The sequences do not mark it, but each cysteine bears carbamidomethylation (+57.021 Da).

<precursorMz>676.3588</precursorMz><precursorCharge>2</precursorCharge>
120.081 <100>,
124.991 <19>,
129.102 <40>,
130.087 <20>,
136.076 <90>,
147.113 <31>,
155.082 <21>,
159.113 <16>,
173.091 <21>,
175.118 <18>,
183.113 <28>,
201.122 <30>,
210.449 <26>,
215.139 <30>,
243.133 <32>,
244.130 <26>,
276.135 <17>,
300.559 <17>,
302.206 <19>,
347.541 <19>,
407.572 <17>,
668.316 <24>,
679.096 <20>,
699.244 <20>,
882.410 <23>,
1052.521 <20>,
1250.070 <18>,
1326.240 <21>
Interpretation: ISVGLDVASSEFK (confidence 90%)
Molecular formula: C60H98N14O21; Monoisotopic mass: 1350.7031 Da; Error: -0.0 ppm; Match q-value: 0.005; Residues the ladder does not order: I1-S2, G4-L5, D6-V7, A8-F12
Labelled peaks: imm. F = 120.081, y1-H2O = 129.102, y1-NH3 = 130.087, y1 = 147.113, b2-H2O = 183.113, b2 = 201.122, int SVG = 244.130, y6 = 668.316, y8 = 882.410, y10 = 1052.521

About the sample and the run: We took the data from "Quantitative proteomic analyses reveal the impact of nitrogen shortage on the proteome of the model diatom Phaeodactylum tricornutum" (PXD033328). This one is from Phaeodactylum tricornutum. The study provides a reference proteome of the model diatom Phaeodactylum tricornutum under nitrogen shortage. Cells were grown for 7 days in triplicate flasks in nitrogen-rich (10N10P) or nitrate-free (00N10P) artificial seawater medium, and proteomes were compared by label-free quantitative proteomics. 20 µg protein stacked in NuPAGE gel, in-gel trypsin digestion, tip-based strong cation exchange into 4 fractions, C18 desalting; nanoLC (Reprosil C18, 140 min gradient) on Q Exactive HF, data-dependent MS/MS. Recorded for this sample: strain: Pt1 CCMP2561; material: cells; time: 7 days. Digestion enzyme: trypsin. Which instrument and fragmentation? Q Exactive HF and HCD.